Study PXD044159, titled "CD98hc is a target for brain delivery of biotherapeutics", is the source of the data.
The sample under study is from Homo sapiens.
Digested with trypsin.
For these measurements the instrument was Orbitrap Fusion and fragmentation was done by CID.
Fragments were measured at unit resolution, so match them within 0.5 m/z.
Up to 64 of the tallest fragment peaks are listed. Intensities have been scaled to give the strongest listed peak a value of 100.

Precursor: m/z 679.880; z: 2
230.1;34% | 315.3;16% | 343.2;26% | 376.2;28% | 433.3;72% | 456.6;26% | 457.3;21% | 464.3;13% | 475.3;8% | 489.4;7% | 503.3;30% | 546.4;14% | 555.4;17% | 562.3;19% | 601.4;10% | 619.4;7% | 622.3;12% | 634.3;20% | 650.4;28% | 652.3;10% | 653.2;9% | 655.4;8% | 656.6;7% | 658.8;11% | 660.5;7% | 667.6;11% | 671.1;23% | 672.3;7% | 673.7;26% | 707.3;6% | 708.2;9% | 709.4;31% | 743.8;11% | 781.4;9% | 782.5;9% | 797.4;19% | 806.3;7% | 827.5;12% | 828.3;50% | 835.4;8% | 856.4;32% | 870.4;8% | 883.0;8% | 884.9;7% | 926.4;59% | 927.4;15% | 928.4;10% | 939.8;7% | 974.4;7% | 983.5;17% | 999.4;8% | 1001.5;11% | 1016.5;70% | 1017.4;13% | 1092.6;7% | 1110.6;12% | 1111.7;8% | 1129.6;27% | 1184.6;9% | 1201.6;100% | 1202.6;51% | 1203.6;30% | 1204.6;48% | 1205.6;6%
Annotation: a_1 at 315.3, b_1 at 343.2, y_1 at 376.2, y_2 at 433.3, a_2 at 475.3, b_2 at 503.3, y_3 at 562.3, a_3 at 622.3, b_3 at 650.4, precursor-H2O++ at 671.1, y_4 at 709.4, b_4 at 797.4, y_5 at 856.4, b_5 at 926.4, b_5 isotope at 927.4, b_6 at 983.5, y_6-NH3 at 999.4, y_6 at 1016.5, y_6 isotope at 1017.4
Top candidate: [TMT6plex]-LC[Carbamidomethyl]FFEGK[TMT6plex] (prob. 99%)
Modifications: a TMT 6/10/11-plex tag on the N-terminus, carbamidomethylation on C2 and a TMT 6/10/11-plex tag on K7; Calculated mass: 1357.7470 Da; Source protein: Isoform 3 of Microtubule-associated protein 4 (MAP4, P27816-3); Order not shown by the fragments: none